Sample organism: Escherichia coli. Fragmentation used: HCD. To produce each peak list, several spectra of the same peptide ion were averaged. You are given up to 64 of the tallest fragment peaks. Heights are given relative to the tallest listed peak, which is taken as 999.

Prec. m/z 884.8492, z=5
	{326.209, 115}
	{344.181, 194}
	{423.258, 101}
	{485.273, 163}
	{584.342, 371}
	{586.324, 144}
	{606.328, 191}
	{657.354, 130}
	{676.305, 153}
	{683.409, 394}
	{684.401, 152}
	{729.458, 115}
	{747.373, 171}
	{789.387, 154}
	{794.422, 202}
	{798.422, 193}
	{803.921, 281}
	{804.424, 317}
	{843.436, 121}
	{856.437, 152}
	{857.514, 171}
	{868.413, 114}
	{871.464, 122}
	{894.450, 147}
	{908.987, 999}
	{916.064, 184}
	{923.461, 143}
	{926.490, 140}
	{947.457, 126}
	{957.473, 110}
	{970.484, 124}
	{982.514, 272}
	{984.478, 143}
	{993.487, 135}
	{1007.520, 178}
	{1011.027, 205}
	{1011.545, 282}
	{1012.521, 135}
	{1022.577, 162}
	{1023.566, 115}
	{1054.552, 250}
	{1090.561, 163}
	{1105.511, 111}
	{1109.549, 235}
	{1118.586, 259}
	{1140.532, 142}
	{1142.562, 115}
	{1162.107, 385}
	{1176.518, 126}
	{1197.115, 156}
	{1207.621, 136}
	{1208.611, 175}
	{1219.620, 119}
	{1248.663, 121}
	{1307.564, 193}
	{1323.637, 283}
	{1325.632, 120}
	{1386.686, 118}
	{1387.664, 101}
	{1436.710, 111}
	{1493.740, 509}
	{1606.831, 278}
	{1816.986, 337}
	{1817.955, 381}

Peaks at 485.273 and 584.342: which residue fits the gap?
With a residue mass of 99.068, valine (V) matches the gap of 99.069.

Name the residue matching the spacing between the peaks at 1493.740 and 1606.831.
Here the gap is 113.091, a match for leucine or isoleucine (L/I) with its residue mass of 113.084.

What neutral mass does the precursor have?
4419.210 Da. Working: subtract the proton mass 1.00728 from the m/z, then multiply by 5.

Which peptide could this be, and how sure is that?
GDKLAVVSTANQDSPLMGEAISGASGFPILGLDVWEHAYYLK
Est. probability: 0.99

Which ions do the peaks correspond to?
423.258 (y3), 485.273 (b5), 584.342 (b6), 586.324 (y4), 606.328 (y15^3), 657.354 (y5), 683.409 (b7), 684.401 (b7 isotope), 747.373 (y12^2), 794.422 (y6), 803.921 (y13^2), 804.424 (y13^2 isotope), 908.987 (y15^2), 923.461 (y7), 957.473 (b19^2), 982.514 (y16^2), 984.478 (b20-NH3^2), 1011.027 (y17^2), 1011.545 (y17^2 isotope), 1054.552 (y18^2), 1109.549 (y8), 1118.586 (y20^2), 1162.107 (y21^2), 1208.611 (y9), 1323.637 (y10), 1386.686 (b14), 1387.664 (b40^3), 1436.710 (y11), 1493.740 (y12), 1606.831 (y13), 1816.986 (y15)

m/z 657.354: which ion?
m/z 657.354 = y5; the last 5 residues (AYYLK), charge 1+.

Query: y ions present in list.
y3, y4, y5, y6, y7, y8, y9, y10, y11, y12, y13, y15, y16, y17, y18, y20 and y21.

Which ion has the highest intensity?
Peak at m/z 908.987, assigned y15^2: the last 15 residues (PILGLDVWEHAYYLK), charge 2+.